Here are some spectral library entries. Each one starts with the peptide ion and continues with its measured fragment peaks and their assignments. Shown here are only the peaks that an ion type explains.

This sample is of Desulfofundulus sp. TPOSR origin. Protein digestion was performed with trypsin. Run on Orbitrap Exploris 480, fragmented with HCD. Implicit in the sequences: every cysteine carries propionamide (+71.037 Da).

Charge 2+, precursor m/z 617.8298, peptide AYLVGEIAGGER
136.0761 Th, 1793 "imm. Y"
175.1203 Th, 1252 "y(1)"
185.1660 Th, 1027 "LV-CO internal"
207.1140 Th, 2727 "a(2)"
213.1596 Th, 482 "LV internal"
235.1088 Th, 5054 "b(2)"
348.1933 Th, 2861 "b(3)"
418.2033 Th, 775 "y(4)"
472.2167 Th, 293 "y(5)-NH3"
489.2427 Th, 1680 "y(5)"
602.3300 Th, 1581 "y(6)"
608.8258 Th, 322 "precursor-H2O 2+"
731.3650 Th, 856 "y(7)"
788.3933 Th, 10000 "y(8)"
887.4631 Th, 5366 "y(9)"
1000.5458 Th, 2130 "y(10)"
ID confidence: 99%